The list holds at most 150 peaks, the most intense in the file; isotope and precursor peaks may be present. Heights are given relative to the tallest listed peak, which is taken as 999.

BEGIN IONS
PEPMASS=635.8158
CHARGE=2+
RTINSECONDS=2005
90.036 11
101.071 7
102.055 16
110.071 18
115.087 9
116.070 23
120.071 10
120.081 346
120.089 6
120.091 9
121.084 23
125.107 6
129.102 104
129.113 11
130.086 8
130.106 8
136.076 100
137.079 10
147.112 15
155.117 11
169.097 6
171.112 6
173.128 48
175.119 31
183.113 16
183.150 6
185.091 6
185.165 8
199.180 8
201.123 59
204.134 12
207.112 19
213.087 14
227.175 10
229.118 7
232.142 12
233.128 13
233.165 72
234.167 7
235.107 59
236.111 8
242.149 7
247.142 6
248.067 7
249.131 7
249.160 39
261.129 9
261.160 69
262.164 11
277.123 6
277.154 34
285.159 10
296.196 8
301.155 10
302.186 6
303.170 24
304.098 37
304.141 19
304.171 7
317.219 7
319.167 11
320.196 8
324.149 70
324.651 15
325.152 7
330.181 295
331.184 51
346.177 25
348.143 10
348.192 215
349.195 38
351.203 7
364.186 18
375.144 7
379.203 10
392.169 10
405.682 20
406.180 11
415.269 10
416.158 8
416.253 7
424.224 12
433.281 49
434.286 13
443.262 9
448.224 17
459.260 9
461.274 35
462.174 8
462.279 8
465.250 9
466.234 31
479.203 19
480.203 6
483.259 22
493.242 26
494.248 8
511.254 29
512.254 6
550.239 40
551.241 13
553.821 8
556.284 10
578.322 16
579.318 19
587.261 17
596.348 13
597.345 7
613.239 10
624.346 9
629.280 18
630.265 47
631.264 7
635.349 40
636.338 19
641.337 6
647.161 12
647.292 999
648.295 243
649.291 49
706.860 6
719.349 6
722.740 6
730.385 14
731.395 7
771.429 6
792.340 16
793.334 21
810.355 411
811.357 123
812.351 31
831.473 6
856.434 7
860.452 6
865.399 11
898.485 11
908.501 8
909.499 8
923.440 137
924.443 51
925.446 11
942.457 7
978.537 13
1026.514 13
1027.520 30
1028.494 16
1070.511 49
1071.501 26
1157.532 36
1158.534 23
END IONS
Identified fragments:
m/z 175.119: y1 +R
m/z 232.142: y2 +G
m/z 392.169: y3 +C[+57.0215]
m/z 479.203: y4 +S
m/z 550.239: y5 +A
m/z 647.292: y6 +P
m/z 324.149: y6^2
m/z 810.355: y7 +Y
m/z 405.682: y7^2
m/z 923.440: y8 +L
m/z 1070.511: y9 +F
m/z 1157.532: y10 +S
m/z 201.123: b2 +LS
m/z 348.192: b3 +F
m/z 461.274: b4 +L
m/z 375.144: y3-17
m/z 462.174: y4-17
m/z 629.280: y6-18
m/z 630.265: y6-17
m/z 792.340: y7-18
m/z 793.334: y7-17
m/z 183.113: b2-18
m/z 330.181: b3-18
m/z 443.262: b4-18
m/z 173.128: a2
m/z 320.196: a3
m/z 433.281: a4
m/z 169.097: int. PA
m/z 207.112: int. SF-28
m/z 233.165: int. FL-28
m/z 235.107: int. SF
m/z 249.160: int. LY-28
m/z 261.160: int. FL
m/z 277.154: int. LY
m/z 416.158: int. PASC[+57.0215]
m/z 424.224: int. FLY
m/z 511.254: int. SFLY
m/z 120.081: immonium F
m/z 129.113: immonium R
m/z 136.076: immonium Y
m/z 121.084: immonium F 13C
m/z 137.079: immonium Y 13C
m/z 234.167: int. FL-28 13C
m/z 236.111: int. SF 13C
m/z 262.164: int. FL 13C
m/z 324.651: y6^2 13C
m/z 325.152: y6^2 13C2
m/z 331.184: b3-18 13C
m/z 349.195: b3 13C
m/z 406.180: y7^2 13C
m/z 434.286: a4 13C
m/z 462.279: b4 13C
m/z 480.203: y4 13C
m/z 512.254: int. SFLY 13C
m/z 551.241: y5 13C
m/z 631.264: y6-17 13C
m/z 648.295: y6 13C
m/z 811.357: y7 13C
m/z 924.443: y8 13C
m/z 925.446: y8 13C2
m/z 1158.534: y10 13C
Match: LSFLYPASC[+57.0215]GR, 99%
Modifications: carbamidomethylation on C9
Chemical formula: C57H87N15O16S
Monoisotopic mass: 1269.6176 Da
Precursor error: -0.4 ppm
Bonds covered: 10 of 10
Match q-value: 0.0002
Protein match: Thioredoxin domain-containing protein (pdam_00009060, A0A3M6T9B1)
Residues: 143-153
Measured neutral mass: 1269.617 Da

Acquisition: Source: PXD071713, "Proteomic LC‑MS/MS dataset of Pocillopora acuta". organism=Pocillopora acuta. Sample details: material: whole larvae (pool of 10); time: planula larva. Proteins were subjected to digestion with trypsin. Instrument and fragmentation method: Q Exactive HF, HCD.